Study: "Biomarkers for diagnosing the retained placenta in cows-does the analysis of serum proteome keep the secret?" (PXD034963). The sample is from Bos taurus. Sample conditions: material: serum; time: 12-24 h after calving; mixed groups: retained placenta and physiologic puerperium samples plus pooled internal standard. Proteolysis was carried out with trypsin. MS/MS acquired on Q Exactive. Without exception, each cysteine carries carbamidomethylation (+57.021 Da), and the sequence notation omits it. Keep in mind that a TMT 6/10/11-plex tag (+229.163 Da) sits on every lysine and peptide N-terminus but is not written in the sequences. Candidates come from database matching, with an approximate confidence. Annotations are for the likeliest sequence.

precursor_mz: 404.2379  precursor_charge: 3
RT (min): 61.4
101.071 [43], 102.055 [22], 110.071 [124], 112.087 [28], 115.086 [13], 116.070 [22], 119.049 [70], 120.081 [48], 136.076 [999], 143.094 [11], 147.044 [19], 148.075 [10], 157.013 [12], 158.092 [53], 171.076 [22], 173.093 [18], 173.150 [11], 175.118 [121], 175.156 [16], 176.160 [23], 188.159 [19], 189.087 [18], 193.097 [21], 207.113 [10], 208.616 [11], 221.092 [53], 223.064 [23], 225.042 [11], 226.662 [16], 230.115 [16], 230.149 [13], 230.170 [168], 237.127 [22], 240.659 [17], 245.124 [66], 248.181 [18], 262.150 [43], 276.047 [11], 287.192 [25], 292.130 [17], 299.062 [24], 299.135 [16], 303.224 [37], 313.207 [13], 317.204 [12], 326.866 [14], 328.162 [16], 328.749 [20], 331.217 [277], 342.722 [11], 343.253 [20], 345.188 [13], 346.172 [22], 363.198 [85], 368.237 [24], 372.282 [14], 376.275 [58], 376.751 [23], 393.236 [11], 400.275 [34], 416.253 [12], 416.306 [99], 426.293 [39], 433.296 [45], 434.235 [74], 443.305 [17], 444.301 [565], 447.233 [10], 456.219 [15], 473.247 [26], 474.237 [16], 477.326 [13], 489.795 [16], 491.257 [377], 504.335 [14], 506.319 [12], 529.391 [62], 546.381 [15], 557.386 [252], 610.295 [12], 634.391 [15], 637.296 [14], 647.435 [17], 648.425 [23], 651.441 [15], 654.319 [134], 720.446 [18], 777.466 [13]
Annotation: 112.09 = Imm-R-NH3 | 136.08 = Imm-Y | 158.09 = y1-NH3 | 171.08 = int TS-H2O | 173.09 = int AT | 175.12 = y1 | 189.09 = int TS | 193.10 = int YG-CO | 208.62 = y4-H2O^2+ | 221.09 = int YG | 230.12 = int GAT | 230.17 = cleaved tag | 237.13 = y5-H2O^2+ | 245.12 = y2-NH3 | 262.15 = y2 | 292.13 = int YGA | 303.22 = a1 | 331.22 = b1 | 345.19 = y3-H2O | 346.17 = y3-NH3 | 363.20 = y3 | 416.31 = a2 | 426.29 = b2-H2O | 434.24 = y4 | 444.30 = b2 | 473.25 = y5-H2O | 491.26 = y5 | 529.39 = a3 | 557.39 = b3 | 637.30 = y6-NH3 | 654.32 = y6 | 720.45 = b4 | 777.47 = b5
Leading candidate: TLIYGATSR - 99%
Modified residues: only the fixed ones
Formula: C51[13C]4H92N13[15N]O16
Monoisotopic mass: 1209.6920 Da
Error: -0.1 ppm
Share of listed intensity explained: 76%
Cleavages seen: 8 of 8
Neutral mass: 1209.692 Da
Order taken from the database: none